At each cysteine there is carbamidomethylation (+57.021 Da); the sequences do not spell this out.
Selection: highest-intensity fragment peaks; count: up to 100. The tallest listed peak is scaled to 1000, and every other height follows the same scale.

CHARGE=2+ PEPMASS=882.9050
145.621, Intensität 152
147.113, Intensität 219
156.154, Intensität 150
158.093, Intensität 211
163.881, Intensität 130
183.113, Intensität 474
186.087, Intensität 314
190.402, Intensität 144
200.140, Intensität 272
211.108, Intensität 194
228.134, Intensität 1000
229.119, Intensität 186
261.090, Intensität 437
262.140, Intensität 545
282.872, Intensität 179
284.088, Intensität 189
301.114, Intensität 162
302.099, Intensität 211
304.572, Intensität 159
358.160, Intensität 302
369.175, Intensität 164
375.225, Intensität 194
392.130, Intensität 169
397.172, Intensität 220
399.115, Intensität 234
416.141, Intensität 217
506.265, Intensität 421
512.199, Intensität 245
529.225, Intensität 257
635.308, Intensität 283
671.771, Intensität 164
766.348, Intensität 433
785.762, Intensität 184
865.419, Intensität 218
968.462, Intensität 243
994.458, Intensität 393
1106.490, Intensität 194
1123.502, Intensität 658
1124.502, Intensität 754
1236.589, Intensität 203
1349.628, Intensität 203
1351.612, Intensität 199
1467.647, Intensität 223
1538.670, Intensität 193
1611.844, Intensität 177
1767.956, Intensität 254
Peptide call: INADDIEEVMEMLDK
Assignment confidence: 0.99
Modifications: none
Monoisotopic mass: 1763.7958 Da
Matched intensity: 70%
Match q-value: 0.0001
Neutral mass: 1763.795 Da
Order not fixed by the main ion series: I1-N2, A3-D4
Ions assigned: {"228.134": "b2", "1124.502": "y9 isotope", "1123.502": "y9", "262.140": "y2", "261.090": "int. ME", "766.348": "y6", "506.265": "y4", "994.458": "y8", "186.087": "int. NA", "358.160": "int. DIE", "635.308": "y5", "200.140": "a2", "529.225": "b5", "512.199": "b5-NH3", "397.172": "b4-NH3", "147.113": "y1", "865.419": "y7", "416.141": "int. NADD", "302.099": "int. ADD", "158.093": "int. NA-CO", "1236.589": "y10", "1351.612": "y11", "211.108": "b2-NH3", "375.225": "y3", "229.119": "int. DI", "392.130": "int. MEM", "301.114": "int. NAD"}

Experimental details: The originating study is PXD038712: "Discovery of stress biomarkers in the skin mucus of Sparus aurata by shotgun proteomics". This one is from Sparus aurata. Experimental condition: material: skin mucus; treatment: hypoxia. Proteolytic enzyme: trypsin. Measurements were performed with Q Exactive as the instrument.